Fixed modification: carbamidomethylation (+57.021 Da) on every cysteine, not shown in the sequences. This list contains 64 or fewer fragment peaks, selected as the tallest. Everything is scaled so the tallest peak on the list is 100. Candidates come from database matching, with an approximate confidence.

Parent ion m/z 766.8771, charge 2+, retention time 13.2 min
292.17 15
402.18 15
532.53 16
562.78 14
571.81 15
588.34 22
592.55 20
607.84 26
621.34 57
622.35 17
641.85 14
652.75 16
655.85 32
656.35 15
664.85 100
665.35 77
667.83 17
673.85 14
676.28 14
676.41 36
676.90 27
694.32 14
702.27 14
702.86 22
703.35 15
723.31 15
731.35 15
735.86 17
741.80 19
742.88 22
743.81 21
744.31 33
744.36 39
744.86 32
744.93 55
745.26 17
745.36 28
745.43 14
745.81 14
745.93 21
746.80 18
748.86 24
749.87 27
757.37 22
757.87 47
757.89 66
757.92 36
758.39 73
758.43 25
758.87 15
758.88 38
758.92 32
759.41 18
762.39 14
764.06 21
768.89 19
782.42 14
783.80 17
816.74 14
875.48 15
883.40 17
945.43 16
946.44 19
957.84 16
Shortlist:
- KAMEKSSLTQHSW, highly likely
Calculated mass: 1531.7453 Da | Precursor mass error: -3.7 ppm | Intensity explained: 23% | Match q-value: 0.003 | Neutral mass: 1531.740 Da
Peak labels:
292.17: y2 +SW
945.43: y8
702.86: y12^2+
588.34: b5
762.39: b7 +SS
875.48: b8 +L
621.34: b11^2+ +TQH
664.85: b12^2+ +S
744.36: b7-H2O
745.43: b7-NH3
757.89: prec-H2O^2+

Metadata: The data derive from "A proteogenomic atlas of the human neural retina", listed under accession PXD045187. Species of origin: Homo sapiens. The sample: material: neural retina; clinical group: healthy (no visual impairment). Enzyme used for proteolysis: chymotrypsin. Run on timsTOF Pro 2. Fragment masses are of low resolution, good to about 0.5 m/z.